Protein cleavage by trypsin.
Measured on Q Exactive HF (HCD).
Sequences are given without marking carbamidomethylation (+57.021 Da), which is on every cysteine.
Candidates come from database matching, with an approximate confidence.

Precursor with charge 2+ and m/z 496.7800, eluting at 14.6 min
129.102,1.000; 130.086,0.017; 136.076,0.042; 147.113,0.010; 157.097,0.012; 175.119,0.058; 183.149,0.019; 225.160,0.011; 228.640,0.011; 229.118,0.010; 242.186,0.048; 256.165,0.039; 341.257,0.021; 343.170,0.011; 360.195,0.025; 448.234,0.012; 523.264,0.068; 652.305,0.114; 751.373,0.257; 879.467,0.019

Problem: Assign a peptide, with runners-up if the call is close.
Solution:
#1 IKVEYGQR (0.99)

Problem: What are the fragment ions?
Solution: 136.076 Imm-Y, 175.119 y(1), 225.160 b(2)-17, 242.186 b(2), 341.257 b(3), 343.170 y(3)-17, 360.195 y(3), 523.264 y(4), 652.305 y(5), 751.373 y(6), 879.467 y(7)

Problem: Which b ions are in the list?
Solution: b2 and b3.

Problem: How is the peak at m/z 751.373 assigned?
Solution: The annotation at m/z 751.373 is y(6), which stands for the last 6 residues (VEYGQR), charge 1+.

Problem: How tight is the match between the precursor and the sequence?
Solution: With a calculated m/z of 496.7798, the error comes to +0.4 ppm.

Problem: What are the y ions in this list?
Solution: y1, y3, y4, y5, y6 and y7.